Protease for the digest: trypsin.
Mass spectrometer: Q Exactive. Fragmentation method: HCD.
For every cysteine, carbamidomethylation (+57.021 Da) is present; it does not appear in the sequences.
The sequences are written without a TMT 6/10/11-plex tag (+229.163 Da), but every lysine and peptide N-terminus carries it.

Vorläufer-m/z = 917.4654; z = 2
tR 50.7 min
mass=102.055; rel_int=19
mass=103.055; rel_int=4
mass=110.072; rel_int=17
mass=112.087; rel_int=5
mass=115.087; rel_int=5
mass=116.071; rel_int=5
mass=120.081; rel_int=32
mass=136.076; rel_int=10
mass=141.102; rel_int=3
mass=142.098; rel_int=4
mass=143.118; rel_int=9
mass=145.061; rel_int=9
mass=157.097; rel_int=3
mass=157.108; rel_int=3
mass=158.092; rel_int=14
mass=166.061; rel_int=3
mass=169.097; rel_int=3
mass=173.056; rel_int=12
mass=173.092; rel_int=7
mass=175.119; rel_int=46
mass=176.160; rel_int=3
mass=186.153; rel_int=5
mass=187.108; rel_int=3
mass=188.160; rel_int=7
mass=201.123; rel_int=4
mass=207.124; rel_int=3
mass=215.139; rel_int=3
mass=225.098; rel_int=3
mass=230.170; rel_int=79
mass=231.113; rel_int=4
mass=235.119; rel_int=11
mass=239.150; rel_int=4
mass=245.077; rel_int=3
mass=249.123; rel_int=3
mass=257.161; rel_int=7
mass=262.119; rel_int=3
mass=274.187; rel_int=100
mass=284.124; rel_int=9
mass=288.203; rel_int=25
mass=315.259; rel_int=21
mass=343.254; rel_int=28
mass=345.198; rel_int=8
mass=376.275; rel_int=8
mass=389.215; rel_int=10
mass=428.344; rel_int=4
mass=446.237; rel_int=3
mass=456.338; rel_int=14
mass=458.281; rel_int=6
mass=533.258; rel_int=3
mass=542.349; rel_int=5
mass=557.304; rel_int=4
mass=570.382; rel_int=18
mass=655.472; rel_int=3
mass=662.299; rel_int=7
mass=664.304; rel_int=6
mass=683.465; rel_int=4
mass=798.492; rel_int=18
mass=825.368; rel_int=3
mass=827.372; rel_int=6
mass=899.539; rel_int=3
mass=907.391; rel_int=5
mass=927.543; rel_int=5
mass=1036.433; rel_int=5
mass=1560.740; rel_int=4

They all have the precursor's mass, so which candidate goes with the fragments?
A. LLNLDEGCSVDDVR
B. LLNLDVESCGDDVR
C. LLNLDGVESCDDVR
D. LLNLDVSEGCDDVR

Best fit: A
The b and y ions that match come to 12 for A, 10 for B, 10 for C and 10 for D.

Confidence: 99%
Peak identities:
102.055,imm. E
112.087,imm. R-NH3
157.108,y1-H2O
158.092,y1-NH3
169.097,internal SV-H2O
175.119,y1
187.108,internal SV
230.170,whole tag
245.077,internal DE
257.161,y2-NH3
274.187,y2
315.259,a1
343.254,b1
389.215,y3
428.344,a2
456.338,b2
570.382,b3
655.472,a4
683.465,b4
798.492,b5
899.539,a6
907.391,y8
927.543,b6
1036.433,y9
1560.740,b12